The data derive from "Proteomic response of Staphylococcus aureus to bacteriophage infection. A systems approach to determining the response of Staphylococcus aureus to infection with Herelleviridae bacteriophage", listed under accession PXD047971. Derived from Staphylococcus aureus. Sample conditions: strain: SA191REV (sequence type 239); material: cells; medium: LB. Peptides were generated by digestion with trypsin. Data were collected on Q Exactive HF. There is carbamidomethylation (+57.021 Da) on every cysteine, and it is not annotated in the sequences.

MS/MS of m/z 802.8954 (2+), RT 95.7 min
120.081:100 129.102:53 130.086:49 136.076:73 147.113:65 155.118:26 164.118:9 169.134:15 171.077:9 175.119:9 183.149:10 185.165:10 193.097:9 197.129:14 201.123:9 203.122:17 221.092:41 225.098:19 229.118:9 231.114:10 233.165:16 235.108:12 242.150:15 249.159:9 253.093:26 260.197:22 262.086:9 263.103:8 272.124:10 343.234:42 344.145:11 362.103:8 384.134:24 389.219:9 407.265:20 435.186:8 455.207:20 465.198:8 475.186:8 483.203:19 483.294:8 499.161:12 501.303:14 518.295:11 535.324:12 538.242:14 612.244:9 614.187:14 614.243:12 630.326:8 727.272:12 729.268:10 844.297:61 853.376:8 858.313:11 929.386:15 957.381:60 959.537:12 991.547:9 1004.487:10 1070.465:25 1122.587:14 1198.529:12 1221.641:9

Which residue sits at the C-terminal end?
Lysine, K.

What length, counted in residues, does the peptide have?
The peptide is 13 residues long.

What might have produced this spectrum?
VMDHMDDIIQFIK
Confidence: very high, 99%
Next best: none

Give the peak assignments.
120.081 immonium F
147.113 y1
844.297 b7
957.381 b8
129.102 y1-H2O
130.086 y1-NH3
253.093 int DH
1070.465 b9
384.134 int MDH
260.197 y2
407.265 y3
455.207 a4
483.203 b4
225.098 int DH-CO
203.122 a2
242.150 int IQ
929.386 a8
1122.587 y9
1198.529 b10
614.243 b5
499.161 int DHMD
535.324 y4
518.295 y4-NH3
344.145 int DDI
231.114 b2
729.268 b6
991.547 y8
229.118 int DI
201.123 int DI-CO
389.219 int IQF
362.103 int MDD
630.326 y10²⁺
475.186 int MDDI